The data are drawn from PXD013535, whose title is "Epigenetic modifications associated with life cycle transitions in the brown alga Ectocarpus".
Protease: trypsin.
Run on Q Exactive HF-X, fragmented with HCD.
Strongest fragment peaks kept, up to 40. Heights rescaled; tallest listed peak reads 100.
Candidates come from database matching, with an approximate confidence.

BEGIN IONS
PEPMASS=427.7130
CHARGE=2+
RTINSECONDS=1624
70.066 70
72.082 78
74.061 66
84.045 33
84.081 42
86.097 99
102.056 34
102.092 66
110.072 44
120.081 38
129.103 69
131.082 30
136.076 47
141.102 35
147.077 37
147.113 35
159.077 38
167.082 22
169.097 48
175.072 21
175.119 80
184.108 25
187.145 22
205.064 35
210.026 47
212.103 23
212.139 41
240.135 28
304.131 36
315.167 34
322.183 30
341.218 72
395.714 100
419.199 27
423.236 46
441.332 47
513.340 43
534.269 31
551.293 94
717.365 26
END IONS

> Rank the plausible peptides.
M[Oxidation]GVQTFR, 0.99

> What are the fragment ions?
72.082 V immonium
74.061 T immonium
84.045 Q-17 immonium
120.081 F immonium
175.119 y1
205.064 b2
240.135 b3-64
304.131 b3
322.183 y2
395.714 precursor-64^2+
419.199 precursor-17^2+
423.236 y3
534.269 y4-17
551.293 y4

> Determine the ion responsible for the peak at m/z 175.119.
Peak at m/z 175.119, assigned y1: the last residue (R), charge 1+.